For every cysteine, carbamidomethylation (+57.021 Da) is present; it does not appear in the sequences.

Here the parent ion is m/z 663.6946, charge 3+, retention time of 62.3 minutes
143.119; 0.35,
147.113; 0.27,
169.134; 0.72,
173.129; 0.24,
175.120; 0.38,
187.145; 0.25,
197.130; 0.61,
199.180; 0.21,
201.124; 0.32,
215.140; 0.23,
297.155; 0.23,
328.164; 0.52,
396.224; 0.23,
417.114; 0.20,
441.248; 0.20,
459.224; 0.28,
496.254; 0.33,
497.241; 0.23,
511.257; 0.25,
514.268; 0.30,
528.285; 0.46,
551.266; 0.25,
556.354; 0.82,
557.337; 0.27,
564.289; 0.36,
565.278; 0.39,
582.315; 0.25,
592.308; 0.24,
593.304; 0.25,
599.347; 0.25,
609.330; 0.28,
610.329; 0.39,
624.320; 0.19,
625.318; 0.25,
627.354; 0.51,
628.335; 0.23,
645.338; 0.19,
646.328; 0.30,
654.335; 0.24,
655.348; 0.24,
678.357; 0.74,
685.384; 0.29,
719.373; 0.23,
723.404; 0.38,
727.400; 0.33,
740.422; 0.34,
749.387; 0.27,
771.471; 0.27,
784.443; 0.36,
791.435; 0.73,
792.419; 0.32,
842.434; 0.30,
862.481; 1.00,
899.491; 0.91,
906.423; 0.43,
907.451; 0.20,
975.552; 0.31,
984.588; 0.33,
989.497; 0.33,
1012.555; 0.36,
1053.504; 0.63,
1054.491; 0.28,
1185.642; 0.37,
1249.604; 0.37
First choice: no reliable match
Observed mass: 1988.062 Da

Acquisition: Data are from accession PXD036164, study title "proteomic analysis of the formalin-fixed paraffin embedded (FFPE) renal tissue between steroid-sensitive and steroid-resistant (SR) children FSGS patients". The sample was taken from Homo sapiens. Recorded for this sample: material: kidney biopsy, formalin-fixed paraffin-embedded; clinical group: focal segmental glomerulosclerosis (children). Protease for the digest: trypsin. Spectra from Q Exactive HF, fragmentation method HCD.